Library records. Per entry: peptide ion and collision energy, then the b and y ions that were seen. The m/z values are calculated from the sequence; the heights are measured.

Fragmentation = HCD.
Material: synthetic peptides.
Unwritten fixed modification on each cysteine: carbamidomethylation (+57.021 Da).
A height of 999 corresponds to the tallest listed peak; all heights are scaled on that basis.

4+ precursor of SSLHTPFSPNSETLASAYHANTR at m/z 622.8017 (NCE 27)
175.119	63	y1
429.211	74	b8++
460.223	96	y8++
495.741	388	y9++
526.262	330	b5
544.597	999	y15+++
552.283	293	y10++
573.608	84	y16+++
578.275	211	b11++
598.306	96	y5
602.807	505	y11++
667.328	232	y12++
710.844	307	y13++
738.347	195	b21+++
767.866	91	y14++
770.383	270	b7
816.392	371	y15++
857.415	460	b8
919.438	99	y8

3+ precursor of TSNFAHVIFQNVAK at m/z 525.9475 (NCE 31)
147.113	427	y1
159.113	126	y3++
189.087	464	b2
218.150	279	y2
303.130	29	b3
317.218	63	y3
329.651	116	b6++
353.698	48	y6++
379.185	24	b7++
410.240	28	y7++
431.261	141	y4
528.303	402	y9++
559.320	129	y5
563.822	241	y10++
637.356	280	y11++
658.294	63	b6
694.378	926	y12++
706.388	570	y6
737.894	999	y13++
757.363	64	b7
819.472	579	y7
870.447	39	b8
918.541	339	y8
1055.600	167	y9
1126.637	53	y10

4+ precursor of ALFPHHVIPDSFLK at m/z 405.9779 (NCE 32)
147.113	829	y1
185.128	814	b2
204.136	51	y3++
247.652	55	y4++
260.197	908	y2
332.197	181	b3
338.196	57	b9+++
353.692	591	y6++
401.722	177	b7++
407.265	377	y3
494.297	830	y4
528.298	56	y9++
566.309	172	b5
596.827	43	y10++
609.324	498	y5
703.367	826	b6
706.377	999	y6
802.436	565	b7
819.461	57	y7
915.520	165	b8
918.529	43	y8
1055.588	45	y9

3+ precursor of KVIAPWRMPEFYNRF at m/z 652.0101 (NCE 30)
166.086	202	y1
228.171	66	b2
341.255	49	b3
412.292	45	b4
599.294	27	y4
723.343	23	y10++
746.362	52	y5
771.869	449	y11++
807.388	454	y12++
863.930	999	y13++
913.464	457	y14++
972.457	44	y7
1103.498	23	y8

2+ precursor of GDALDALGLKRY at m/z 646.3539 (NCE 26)
173.056	32	b2
182.081	22	y1
244.093	465	b3
338.182	146	y2
357.177	139	b4
410.756	128	y7++
466.277	147	y3
468.269	212	y8++
472.204	182	b5
524.811	324	y9++
543.241	232	b6
555.817	310	b11++
560.330	999	y10++
579.361	105	y4
617.843	88	y11++
636.383	945	y5
656.325	166	b7
713.346	56	b8
749.467	482	y6
820.504	578	y7
826.430	47	b9
935.531	897	y8
1048.615	119	y9
1119.652	27	y10

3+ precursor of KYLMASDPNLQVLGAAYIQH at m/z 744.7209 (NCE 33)
156.077	715	y1
284.135	462	y2
292.166	63	b2
316.164	23	y5++
351.682	19	y6++
380.193	19	y7++
397.219	378	y3
405.250	142	b3
436.735	32	y8++
453.723	62	b8++
510.745	171	b9++
536.290	244	b4
560.283	359	y4
567.287	293	b10++
607.327	222	b5
631.316	390	b11++
631.320	390	y5
680.850	135	b12++
694.359	136	b6
702.357	170	y6
759.378	999	y7
809.386	728	b7
872.462	547	y8
906.439	46	b8
971.531	248	y9
1020.482	776	b9
1099.589	34	y10
1133.566	235	b10
1261.625	128	b11
1360.693	41	b12

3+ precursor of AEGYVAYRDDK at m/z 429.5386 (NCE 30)
147.113	154	y1
201.087	394	b2
258.108	42	b3
262.140	365	y2
348.669	30	y5++
384.188	213	y6++
433.722	388	y7++
515.254	137	y8++
533.268	58	y4
543.764	999	y9++
608.286	204	y10++
696.331	215	y5
767.368	555	y6
866.437	218	y7

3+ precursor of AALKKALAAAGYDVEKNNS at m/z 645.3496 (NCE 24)
106.050	64	y1
143.081	248	b2
220.093	97	y2
256.166	111	b3
334.136	83	y3
345.674	33	y6++
348.742	82	b7++
384.261	223	b4
419.779	252	b9++
455.298	519	b10++
462.231	255	y4
483.808	322	b11++
484.720	136	y8++
512.355	56	b5
513.230	51	y9++
548.749	57	y10++
565.340	448	b12++
583.393	107	b6
584.267	22	y11++
591.273	500	y5
622.854	999	b13++
672.388	327	b14++
690.342	421	y6
696.477	214	b7
736.909	293	b15++
767.514	246	b8
775.894	20	y15++
800.956	156	b16++
805.369	679	y7
838.551	207	b9
839.942	38	y16++
857.978	163	b17++
896.484	50	y17++
909.588	154	b10
914.999	138	b18++
966.609	146	b11
968.432	206	y8
1025.453	437	y9
1096.491	124	y10
1129.673	30	b12
1167.528	27	y11
1244.700	32	b13